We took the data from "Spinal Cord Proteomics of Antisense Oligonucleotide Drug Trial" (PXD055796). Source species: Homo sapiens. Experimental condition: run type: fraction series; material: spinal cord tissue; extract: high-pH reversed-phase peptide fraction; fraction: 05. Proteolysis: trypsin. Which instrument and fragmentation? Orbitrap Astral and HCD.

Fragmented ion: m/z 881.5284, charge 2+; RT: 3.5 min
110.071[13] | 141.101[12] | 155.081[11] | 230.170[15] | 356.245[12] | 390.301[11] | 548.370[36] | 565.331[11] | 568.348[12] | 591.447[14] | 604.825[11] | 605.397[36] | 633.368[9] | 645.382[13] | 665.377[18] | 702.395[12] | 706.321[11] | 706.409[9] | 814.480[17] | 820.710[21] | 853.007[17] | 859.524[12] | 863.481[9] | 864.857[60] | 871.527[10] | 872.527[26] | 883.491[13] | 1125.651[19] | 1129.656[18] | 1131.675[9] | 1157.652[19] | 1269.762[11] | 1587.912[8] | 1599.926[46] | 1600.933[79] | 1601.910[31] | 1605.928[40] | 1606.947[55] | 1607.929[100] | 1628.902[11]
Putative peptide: [TMTpro]-GDRGPIGSIGPK[TMTpro] - highly likely
Error: +1.6 ppm
Explained intensity: 16%
Bond coverage: 3 of 11
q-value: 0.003
Protein match: Collagen alpha-3(VI) chain (COL6A3, P12111)
Taxon: Homo sapiens
Stretches of unproven order: G1-R3, G4-I9, P11-K12
Ion assignments:
110.071[13] "?" | 141.101[12] "?" | 155.081[11] "?" | 230.170[15] "?" | 356.245[12] "?" | 390.301[11] "?" | 548.370[36] "y2" | 565.331[11] "?" | 568.348[12] "?" | 591.447[14] "?" | 604.825[11] "?" | 605.397[36] "y3" | 633.368[9] "b3" | 645.382[13] "?" | 665.377[18] "?" | 702.395[12] "?" | 706.321[11] "?" | 706.409[9] "?" | 814.480[17] "?" | 820.710[21] "?" | 853.007[17] "?" | 859.524[12] "?" | 863.481[9] "?" | 864.857[60] "?" | 871.527[10] "?" | 872.527[26] "parent-H2O++" | 883.491[13] "b6-NH3" | 1125.651[19] "?" | 1129.656[18] "?" | 1131.675[9] "?" | 1157.652[19] "b9" | 1269.762[11] "?" | 1587.912[8] "?" | 1599.926[46] "?" | 1600.933[79] "?" | 1601.910[31] "?" | 1605.928[40] "?" | 1606.947[55] "?" | 1607.929[100] "?" | 1628.902[11] "?"